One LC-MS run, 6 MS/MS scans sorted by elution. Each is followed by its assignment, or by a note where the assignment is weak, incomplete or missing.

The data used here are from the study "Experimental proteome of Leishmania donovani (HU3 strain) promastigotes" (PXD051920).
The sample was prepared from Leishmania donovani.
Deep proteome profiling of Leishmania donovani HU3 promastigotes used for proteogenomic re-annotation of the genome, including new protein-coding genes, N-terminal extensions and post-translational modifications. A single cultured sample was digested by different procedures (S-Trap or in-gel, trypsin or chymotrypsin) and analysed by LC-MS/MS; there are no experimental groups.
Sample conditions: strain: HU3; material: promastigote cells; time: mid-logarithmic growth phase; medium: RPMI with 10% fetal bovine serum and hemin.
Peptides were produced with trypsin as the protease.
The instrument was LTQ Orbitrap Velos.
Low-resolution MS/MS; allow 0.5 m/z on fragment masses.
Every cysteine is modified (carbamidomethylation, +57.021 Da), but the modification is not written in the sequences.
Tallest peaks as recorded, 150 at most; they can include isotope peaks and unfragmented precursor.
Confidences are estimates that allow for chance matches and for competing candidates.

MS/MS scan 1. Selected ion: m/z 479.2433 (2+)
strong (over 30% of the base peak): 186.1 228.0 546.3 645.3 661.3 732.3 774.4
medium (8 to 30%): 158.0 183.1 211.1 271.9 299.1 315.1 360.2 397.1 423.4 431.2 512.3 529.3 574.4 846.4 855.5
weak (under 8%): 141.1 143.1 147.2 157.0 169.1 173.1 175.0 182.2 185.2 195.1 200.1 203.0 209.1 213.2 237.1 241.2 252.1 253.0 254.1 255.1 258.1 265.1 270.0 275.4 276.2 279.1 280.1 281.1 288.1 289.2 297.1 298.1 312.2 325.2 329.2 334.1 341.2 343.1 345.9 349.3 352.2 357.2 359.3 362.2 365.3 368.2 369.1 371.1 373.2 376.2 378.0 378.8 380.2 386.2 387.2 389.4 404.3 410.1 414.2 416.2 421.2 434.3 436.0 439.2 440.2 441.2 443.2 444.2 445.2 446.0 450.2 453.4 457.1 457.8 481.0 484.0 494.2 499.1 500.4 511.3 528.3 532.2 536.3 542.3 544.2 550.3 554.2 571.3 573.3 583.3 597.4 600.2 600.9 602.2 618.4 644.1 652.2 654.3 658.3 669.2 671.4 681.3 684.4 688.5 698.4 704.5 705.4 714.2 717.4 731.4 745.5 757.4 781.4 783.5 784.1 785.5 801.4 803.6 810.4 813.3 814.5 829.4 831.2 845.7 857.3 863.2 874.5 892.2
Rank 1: no peptide assigned
Observed mass: 956.472 Da

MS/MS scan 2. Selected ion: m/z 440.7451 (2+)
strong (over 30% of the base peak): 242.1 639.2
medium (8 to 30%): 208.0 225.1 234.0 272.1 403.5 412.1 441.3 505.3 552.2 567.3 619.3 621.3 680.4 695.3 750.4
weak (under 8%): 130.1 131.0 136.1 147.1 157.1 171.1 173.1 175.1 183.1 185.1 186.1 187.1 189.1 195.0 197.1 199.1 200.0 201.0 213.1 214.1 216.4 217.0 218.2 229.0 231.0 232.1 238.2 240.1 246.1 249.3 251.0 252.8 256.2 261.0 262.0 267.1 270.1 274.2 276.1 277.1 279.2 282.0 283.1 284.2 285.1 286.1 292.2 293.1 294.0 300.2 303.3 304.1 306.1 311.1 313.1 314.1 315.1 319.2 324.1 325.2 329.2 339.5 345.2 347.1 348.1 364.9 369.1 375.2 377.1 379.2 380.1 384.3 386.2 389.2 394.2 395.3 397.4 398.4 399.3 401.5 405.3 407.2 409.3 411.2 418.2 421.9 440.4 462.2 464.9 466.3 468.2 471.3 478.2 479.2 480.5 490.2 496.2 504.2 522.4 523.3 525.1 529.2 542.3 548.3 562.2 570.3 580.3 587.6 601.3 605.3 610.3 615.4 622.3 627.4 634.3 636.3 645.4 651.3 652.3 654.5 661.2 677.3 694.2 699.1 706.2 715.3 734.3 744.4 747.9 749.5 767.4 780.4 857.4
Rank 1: LQSLYEK
Est. probability: 65%
Observed mass: 879.476 Da
Fragment ions: 147.1 -> y1, 276.1 -> y2, 552.2 -> y4, 639.2 -> y5, 767.4 -> y6, 242.1 -> b2, 329.2 -> b3, 605.3 -> b5, 734.3 -> b6, 621.3 -> y5-H2O, 750.4 -> y6-NH3, 225.1 -> b2-NH3, 214.1 -> a2

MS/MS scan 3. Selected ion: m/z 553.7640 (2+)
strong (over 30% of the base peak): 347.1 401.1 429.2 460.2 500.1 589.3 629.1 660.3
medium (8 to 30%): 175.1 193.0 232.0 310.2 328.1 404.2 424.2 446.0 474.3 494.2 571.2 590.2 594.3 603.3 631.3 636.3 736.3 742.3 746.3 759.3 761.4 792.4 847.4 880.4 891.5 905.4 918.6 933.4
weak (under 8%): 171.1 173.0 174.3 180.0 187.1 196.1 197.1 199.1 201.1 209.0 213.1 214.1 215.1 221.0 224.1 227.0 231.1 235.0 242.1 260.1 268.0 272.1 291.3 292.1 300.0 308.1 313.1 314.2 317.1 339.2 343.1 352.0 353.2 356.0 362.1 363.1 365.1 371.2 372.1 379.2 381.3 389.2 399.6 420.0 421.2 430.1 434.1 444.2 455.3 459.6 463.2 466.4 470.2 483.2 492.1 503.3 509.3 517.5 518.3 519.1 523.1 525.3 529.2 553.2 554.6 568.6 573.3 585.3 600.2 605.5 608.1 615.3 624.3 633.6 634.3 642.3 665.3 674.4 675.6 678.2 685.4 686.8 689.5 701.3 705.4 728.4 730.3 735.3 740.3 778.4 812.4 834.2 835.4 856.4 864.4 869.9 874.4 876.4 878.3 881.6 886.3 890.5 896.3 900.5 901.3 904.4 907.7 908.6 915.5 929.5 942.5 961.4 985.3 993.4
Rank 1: EPGYAEIDGR
Est. probability: 98%
Modifications: none
Theoretical neutral mass: 1105.5040 Da
Mass error: +8.5 ppm
Intensity explained: 40%
Observed mass: 1105.513 Da
Fragment ions: 175.1 -> y1, 232.0 -> y2, 347.1 -> y3, 460.2 -> y4, 589.3 -> y5, 660.3 -> y6, 880.4 -> y8, 227.0 -> b2, 215.1 -> y2-NH3, 642.3 -> y6-H2O, 209.0 -> b2-H2O, 429.2 -> b4-H2O, 500.1 -> b5-H2O, 629.1 -> b6-H2O, 742.3 -> b7-H2O, 430.1 -> b4-H2O 13C, 590.2 -> y5 13C

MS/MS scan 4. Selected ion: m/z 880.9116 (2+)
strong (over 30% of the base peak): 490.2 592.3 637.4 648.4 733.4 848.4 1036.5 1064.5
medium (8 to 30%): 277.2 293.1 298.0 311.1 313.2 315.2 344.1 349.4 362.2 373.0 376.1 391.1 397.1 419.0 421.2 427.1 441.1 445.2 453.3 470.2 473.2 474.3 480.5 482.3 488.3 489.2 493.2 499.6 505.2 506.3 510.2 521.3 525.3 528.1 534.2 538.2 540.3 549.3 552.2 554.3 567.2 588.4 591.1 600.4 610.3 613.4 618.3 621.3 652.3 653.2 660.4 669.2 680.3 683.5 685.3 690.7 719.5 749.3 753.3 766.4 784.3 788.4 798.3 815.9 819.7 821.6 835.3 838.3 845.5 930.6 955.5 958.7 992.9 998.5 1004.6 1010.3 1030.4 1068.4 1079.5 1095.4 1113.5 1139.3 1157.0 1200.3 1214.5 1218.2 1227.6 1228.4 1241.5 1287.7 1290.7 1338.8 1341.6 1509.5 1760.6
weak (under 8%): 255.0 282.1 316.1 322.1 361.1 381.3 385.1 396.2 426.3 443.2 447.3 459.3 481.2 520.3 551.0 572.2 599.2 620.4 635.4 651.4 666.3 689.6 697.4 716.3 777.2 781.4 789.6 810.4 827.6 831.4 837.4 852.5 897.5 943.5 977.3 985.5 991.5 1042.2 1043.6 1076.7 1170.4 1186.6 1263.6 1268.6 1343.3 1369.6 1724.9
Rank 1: unassigned
Observed mass: 1759.809 Da

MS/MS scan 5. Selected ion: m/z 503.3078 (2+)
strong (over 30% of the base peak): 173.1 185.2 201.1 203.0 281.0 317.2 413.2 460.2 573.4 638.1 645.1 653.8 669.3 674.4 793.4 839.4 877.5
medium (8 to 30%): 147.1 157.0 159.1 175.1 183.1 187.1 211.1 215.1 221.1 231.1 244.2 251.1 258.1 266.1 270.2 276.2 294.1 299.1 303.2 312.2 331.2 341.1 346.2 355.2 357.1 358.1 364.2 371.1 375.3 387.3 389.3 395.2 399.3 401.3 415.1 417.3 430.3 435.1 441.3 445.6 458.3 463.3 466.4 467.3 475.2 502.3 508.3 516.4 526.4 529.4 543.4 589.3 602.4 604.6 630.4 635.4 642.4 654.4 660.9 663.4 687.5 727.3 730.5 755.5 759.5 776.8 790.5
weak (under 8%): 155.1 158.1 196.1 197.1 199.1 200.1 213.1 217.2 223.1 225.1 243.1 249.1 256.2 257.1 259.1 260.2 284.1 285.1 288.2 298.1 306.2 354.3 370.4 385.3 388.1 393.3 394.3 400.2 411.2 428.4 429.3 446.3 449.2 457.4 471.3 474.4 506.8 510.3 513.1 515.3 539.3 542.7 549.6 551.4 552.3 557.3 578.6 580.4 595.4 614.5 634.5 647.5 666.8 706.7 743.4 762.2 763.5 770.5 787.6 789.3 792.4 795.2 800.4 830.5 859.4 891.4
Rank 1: KFIDLLEK
Est. probability: 35%
Observed mass: 1004.601 Da
Fragment ions: 147.1 -> y1, 877.5 -> y7, 258.1 -> b2-H2O or y2-H2O, 276.2 -> y2 or b2, 389.3 -> y3 or b3, 730.5 -> y6 or b6

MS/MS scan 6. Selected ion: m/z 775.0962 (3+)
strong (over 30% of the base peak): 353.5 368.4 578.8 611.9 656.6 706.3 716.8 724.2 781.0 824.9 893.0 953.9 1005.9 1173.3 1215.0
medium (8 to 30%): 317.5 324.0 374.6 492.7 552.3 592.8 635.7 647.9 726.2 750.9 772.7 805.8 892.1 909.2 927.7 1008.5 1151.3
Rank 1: no confident match
Observed mass: 2322.267 Da